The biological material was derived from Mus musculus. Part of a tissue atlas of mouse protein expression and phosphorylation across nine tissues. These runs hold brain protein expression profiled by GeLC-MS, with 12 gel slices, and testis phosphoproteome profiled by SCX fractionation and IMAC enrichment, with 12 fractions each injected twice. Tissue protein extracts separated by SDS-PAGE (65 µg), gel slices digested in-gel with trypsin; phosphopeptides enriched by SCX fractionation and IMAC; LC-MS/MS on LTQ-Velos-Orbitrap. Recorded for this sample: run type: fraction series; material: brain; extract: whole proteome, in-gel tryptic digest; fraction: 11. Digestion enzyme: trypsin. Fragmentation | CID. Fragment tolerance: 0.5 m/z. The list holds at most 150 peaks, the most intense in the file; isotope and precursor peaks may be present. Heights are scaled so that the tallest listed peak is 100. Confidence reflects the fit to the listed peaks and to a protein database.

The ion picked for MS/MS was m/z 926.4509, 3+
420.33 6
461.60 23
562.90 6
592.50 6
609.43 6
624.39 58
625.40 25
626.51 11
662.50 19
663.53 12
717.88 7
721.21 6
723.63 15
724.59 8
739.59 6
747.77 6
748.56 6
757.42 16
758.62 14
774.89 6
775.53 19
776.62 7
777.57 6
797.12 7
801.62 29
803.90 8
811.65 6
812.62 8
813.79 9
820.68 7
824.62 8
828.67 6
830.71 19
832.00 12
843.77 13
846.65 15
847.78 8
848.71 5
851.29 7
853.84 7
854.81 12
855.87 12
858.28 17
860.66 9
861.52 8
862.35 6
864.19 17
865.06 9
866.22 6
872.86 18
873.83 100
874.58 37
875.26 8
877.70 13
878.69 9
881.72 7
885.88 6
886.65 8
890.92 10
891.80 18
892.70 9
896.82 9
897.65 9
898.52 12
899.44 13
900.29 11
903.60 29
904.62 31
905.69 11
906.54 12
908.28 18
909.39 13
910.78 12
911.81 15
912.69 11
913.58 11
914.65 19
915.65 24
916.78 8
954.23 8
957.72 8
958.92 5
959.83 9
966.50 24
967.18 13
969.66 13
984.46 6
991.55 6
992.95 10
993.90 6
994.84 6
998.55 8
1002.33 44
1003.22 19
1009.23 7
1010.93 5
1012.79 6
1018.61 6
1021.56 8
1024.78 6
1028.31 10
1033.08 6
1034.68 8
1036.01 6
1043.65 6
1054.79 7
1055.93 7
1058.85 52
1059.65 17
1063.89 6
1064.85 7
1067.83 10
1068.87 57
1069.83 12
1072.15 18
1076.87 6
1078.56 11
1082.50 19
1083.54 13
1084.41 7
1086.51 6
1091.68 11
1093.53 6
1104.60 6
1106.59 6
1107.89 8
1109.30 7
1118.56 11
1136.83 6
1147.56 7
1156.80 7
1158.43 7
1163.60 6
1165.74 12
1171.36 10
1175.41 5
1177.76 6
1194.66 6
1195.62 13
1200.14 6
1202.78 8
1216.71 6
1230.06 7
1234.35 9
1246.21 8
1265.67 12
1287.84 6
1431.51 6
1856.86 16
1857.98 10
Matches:
  TTFVNVIASGQFSEDM(+15.99)IPTVGFNMR	very likely
Chemical formula: C122H189N31O39S2 | Calculated monoisotopic mass: 2776.3200 Da | Mass error: +3.9 ppm | Share of listed intensity explained: 33% | Protein: ADP-ribosylation factor-like protein 8B (Arl8b, Q9CQW2) | Location: 34-58 | Organism: Mus musculus | Order not fixed by the main ion series: T1-V6, S9-Q11, S13-M16, G21-F22, N23-R25
Interpreted peaks: y3 420.33, y8(2+) 461.60, y5 624.39, y5 13C 625.40, b6 662.50, y6 723.63, y6 13C 724.59, b7 775.53, b7 13C 776.62, y7 824.62, y14(2+) 830.71, b8 846.65, b8 13C 847.78, b16(2+) 872.86, y8-H2O 903.60, y8-NH3 904.62, y8-NH3 13C 905.69, b9-H2O 915.65, b9-H2O 13C 916.78, y17(2+) 966.50, y18(2+) 1002.33, b19(2+) 1028.31, y9 1034.68, y19(2+) 1058.85, b20-H2O(2+) 1068.87, b11 1118.56, y10-H2O 1163.60, b12 1265.67, b17 1856.86, b17 13C 1857.98